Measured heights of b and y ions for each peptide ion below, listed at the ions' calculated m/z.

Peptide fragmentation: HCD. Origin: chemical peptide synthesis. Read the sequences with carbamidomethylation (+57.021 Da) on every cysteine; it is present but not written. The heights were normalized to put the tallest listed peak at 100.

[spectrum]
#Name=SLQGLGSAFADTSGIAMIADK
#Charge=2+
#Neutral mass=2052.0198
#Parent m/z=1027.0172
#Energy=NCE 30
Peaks
147.113:43 [y(1)]
201.123:33 [b(2)]
262.140:37 [y(2)]
329.182:42 [b(3)]
333.177:82 [y(3)]
386.203:74 [b(4)]
446.261:64 [y(4)]
499.287:32 [b(5)]
577.301:56 [y(5)]
648.339:99 [y(6)]
761.423:12 [y(7)]
818.444:42 [y(8)]
861.446:10 [b(9)]
905.476:51 [y(9)]
1006.524:73 [y(10)]
1121.551:79 [y(11)]
1192.588:100 [y(12)]
1339.656:83 [y(13)]
1410.693:45 [y(14)]
1497.725:36 [y(15)]
1554.747:71 [y(16)]

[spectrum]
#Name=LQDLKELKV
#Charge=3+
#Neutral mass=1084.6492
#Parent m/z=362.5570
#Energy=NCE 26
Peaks
118.086:41 [y(1)]
242.150:41 [b(2)]
246.181:59 [y(2)]
308.705:17 [y(5) 2+]
357.177:90 [b(3)]
359.265:39 [y(3)]
365.247:100 [y(6) 2+]
422.761:51 [y(7) 2+]
486.790:80 [y(8) 2+]
488.308:54 [y(4)]
616.403:54 [y(5)]
727.398:27 [b(6)]
729.487:15 [y(6)]
840.483:5 [b(7)]
844.514:12 [y(7)]

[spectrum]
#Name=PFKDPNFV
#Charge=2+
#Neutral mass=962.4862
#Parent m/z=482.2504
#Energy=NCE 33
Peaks
118.086:53 [y(1)]
245.128:37 [b(2)]
265.155:74 [y(2)]
350.177:51 [b(6) 2+]
373.223:18 [b(3)]
423.711:18 [b(7) 2+]
476.250:57 [y(4)]
488.250:100 [b(4)]
591.277:14 [y(5)]
699.346:66 [b(6)]
719.372:43 [y(6)]
846.414:12 [b(7)]
866.441:45 [y(7)]

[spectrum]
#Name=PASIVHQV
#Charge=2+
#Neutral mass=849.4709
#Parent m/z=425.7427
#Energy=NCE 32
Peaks
118.086:4 [y(1)]
169.097:61 [b(2)]
246.145:23 [y(2)]
256.129:28 [b(3)]
303.174:16 [b(6) 2+]
367.203:23 [b(7) 2+]
369.213:26 [b(4)]
383.204:100 [y(3)]
468.282:22 [b(5)]
482.272:25 [y(4)]
595.356:8 [y(5)]
605.341:21 [b(6)]
682.388:48 [y(6)]
753.425:47 [y(7)]